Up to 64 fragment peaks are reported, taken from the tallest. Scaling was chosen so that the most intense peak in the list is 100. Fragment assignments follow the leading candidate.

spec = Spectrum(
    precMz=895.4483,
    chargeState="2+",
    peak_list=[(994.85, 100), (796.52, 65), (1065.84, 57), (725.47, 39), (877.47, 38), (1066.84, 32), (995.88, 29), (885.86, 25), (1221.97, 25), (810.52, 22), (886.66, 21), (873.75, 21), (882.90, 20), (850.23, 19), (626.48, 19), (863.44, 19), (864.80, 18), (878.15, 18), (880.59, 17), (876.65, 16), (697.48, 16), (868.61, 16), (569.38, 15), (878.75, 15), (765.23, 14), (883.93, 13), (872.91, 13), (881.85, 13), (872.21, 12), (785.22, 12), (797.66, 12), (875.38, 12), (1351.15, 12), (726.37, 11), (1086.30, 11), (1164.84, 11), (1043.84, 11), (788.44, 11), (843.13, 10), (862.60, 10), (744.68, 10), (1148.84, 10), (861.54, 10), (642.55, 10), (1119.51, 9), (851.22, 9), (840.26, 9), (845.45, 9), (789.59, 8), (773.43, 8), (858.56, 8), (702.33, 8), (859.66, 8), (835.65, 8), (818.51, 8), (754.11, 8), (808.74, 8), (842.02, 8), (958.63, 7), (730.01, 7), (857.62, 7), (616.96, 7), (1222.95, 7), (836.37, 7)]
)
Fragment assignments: 642.55 y6 | 810.52 y8 +PA | 994.85 y10 +PS | 1065.84 y11 +A | 1164.84 y12 +V | 1221.97 y13 +G | 744.68 y15(2+) +HE | 569.38 b4 | 626.48 b5 +G | 725.47 b6 +V | 796.52 b7 +A | 1148.84 b11 | 808.74 b16(2+) | 697.48 a6 | 726.37 b6+i | 797.66 b7+i | 995.88 y10+i | 1066.84 y11+i | 1222.95 y13+i
Putative peptide: [Acetyl]-MEHEGVAPSPAPALSVR
Estimated confidence: 99%
Modified residues: acetylation on the N-terminus; Chemical formula: C77H124N22O25S; Theoretical neutral mass: 1788.8829 Da; Share of listed intensity explained: 47%; Bonds covered: 8 of 16; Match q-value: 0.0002; Precursor neutral mass: 1788.882 Da

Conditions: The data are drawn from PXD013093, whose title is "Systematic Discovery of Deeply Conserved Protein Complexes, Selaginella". Organism of origin: Selaginella moellendorffii. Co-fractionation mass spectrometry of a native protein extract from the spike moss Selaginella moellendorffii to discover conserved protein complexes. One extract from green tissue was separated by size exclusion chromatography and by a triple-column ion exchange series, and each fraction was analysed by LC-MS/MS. Experimental condition: run type: fraction series; material: green tissue; extract: native protein extract, size exclusion chromatography; fraction: SEC fraction 20. The digestion used trypsin. The experiment used Orbitrap Fusion Lumos as its mass spectrometer. The fragment scans are low resolution (about ±0.5 m/z).